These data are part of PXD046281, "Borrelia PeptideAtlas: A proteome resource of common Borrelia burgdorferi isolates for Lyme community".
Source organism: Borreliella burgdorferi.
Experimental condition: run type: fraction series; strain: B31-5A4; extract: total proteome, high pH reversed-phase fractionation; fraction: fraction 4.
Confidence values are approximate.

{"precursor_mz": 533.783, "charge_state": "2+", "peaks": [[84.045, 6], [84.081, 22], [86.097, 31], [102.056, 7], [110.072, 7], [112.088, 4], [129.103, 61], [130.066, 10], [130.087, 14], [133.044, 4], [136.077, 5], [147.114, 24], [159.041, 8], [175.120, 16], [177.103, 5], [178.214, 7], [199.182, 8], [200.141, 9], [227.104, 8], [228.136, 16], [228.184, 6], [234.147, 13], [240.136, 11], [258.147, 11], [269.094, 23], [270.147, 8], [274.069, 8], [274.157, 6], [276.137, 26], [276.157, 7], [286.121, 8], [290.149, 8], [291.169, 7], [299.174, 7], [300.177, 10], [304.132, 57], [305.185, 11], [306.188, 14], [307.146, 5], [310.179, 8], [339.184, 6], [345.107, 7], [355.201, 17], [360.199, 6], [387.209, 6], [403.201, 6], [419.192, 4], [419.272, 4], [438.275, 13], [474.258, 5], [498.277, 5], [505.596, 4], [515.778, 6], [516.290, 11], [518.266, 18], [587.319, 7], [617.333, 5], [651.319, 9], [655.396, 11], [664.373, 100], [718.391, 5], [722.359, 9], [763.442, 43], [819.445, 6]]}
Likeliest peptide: TW[+15.9949]VPEKYK
Confidence: very strong, 99%
Not ruled out: none
Chemical formula: C51H75N11O14
Monoisotopic mass: 1065.5495 Da
Explained intensity: 52%
Precursor neutral mass: 1065.551 Da
Ions assigned: 664.373 [y5+] | 129.103 [y1-H2O+] | 304.132 [b2+] | 763.442 [y6+] | 276.137 [a2+] | 147.114 [y1+] | 84.081 [Imm-K-NH3] | 518.266 [int(PEKY)] | 355.201 [int(PEK)] | 130.087 [y1-NH3+] | 438.275 [y3+] | 310.179 [y2+] | 286.121 [b2-H2O+] | 102.056 [Imm-E] | 403.201 [b3+] | 84.045 [Imm-E-H2O] | 474.258 [y7-H2O++] | 136.077 [Imm-Y]